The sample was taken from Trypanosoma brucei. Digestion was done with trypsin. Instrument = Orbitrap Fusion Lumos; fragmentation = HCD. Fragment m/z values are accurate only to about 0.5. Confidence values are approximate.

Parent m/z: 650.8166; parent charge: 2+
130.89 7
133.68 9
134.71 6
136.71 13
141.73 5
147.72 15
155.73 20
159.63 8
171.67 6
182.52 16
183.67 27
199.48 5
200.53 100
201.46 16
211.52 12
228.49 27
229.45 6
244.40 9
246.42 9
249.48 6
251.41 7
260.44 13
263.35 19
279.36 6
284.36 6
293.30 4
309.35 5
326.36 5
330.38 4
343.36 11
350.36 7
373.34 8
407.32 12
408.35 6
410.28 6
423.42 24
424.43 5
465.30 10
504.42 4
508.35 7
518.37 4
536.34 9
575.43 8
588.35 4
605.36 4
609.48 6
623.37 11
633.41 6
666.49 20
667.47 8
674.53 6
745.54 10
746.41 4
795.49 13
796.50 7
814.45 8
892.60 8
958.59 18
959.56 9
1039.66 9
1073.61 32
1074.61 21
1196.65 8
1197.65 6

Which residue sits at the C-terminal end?
Residue: lysine (K).

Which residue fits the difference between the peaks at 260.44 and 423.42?
Observed 162.98, residue mass 163.06, matched to tyrosine (Y).

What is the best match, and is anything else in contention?
NLDYEGWYIK (0.99)

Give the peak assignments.
y8+ = 1073.61, y3+ = 423.42, y8+ M+1 = 1074.61, y5+ = 666.49, y7+ = 958.59, y2+ = 260.44, y6+ = 795.49, b3+ = 343.36, y7+ M+1 = 959.56, y5+ M+1 = 667.47, y6+ M+1 = 796.50, b6-H2O+ = 674.53, y4+ = 609.48, b3-NH3+ = 326.36, y3+ M+1 = 424.43

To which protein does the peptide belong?
Complex 1 LYR protein domain-containing protein (Tb10.61.1790, Q388C0), residues 353 to 362.

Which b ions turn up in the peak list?
b3.

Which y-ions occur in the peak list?
y2, y3, y4, y5, y6, y7 and y8.